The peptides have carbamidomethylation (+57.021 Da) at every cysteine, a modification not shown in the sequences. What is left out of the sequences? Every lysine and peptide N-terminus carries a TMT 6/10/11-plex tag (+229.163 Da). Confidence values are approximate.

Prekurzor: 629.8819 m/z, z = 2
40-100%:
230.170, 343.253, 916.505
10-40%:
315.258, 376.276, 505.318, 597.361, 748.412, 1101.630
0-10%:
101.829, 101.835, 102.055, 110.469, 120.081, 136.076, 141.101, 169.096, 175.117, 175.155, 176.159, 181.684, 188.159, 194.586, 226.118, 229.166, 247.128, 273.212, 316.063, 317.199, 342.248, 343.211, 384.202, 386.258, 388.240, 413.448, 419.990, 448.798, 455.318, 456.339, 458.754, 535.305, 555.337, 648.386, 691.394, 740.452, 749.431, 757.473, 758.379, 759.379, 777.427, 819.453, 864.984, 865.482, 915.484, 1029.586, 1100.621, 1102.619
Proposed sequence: LPAGWEK (99%)
PTMs: only the fixed ones | Molecular formula: C54[13C]8H97N11[15N]2O14 | Calculated monoisotopic mass: 1257.7487 Da | Backbone bonds with an ion: 6 of 6 | Neutral mass: 1257.749 Da | Stretches of unproven order: none
Peak annotations:
* 102.055 = imm E
* 141.101 = int(PA-CO)
* 169.096 = int(PA)
* 226.118 = int(PAG)
* 230.170 = cleaved tag
* 315.258 = a1
* 343.253 = b1
* 376.276 = y1
* 458.754 = y6++
* 505.318 = y2
* 691.394 = y3
* 748.412 = y4
* 819.453 = y5
* 865.482 = b6-H2O
* 916.505 = y6

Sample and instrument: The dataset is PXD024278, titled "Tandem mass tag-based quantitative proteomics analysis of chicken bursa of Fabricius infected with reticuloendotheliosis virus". Origin (species): Gallus gallus. Sample details: strain: specific-pathogen-free chicken; material: bursa of Fabricius; fraction: 8. Proteins were proteolysed with trypsin. Tandem mass spectra were obtained on Q Exactive Plus by means of HCD fragmentation.